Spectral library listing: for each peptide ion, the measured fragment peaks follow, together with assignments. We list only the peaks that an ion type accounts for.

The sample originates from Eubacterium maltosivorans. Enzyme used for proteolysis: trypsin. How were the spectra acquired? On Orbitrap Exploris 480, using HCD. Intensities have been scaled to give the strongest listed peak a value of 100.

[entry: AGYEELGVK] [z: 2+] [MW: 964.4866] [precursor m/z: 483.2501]
• (101.0709, 13) <a2>
• (129.0655, 20) <b2>
• (129.1023, 8) <y1-H2O>
• (130.0861, 5) <y1-NH3>
• (136.0755, 100) <imm. Y>
• (147.1124, 13) <y1>
• (193.0975, 20) <internal GY-CO>
• (221.0920, 7) <internal GY>
• (246.1798, 4) <y2>
• (265.1182, 11) <internal YE-CO>
• (292.1284, 6) <b3>
• (293.1134, 7) <internal YE>
• (303.2025, 20) <y3>
• (410.7094, 2) <y7-NH3²⁺>
• (416.2857, 16) <y4>
• (419.2229, 13) <y7²⁺>
• (429.1956, 4) <internal EELG>
• (479.1751, 5) <internal GYEE>
• (527.3191, 6) <y5-H2O>
• (545.3278, 35) <y5>
• (656.3604, 17) <y6-H2O>
• (674.3690, 80) <y6>
• (837.4326, 33) <y7>
• (876.4442, 4) <y8-H2O>
• (894.4543, 59) <y8>
Probability correct: 0.99

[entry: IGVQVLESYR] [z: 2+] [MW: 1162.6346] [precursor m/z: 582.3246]
• (136.0745, 27) <imm. Y>
• (228.1326, 39) <internal VQ>
• (667.3397, 100) <y5>
• (766.4102, 81) <y6>
• (894.4680, 85) <y7>
• (1050.5592, 70) <y9>
Probability correct: 0.99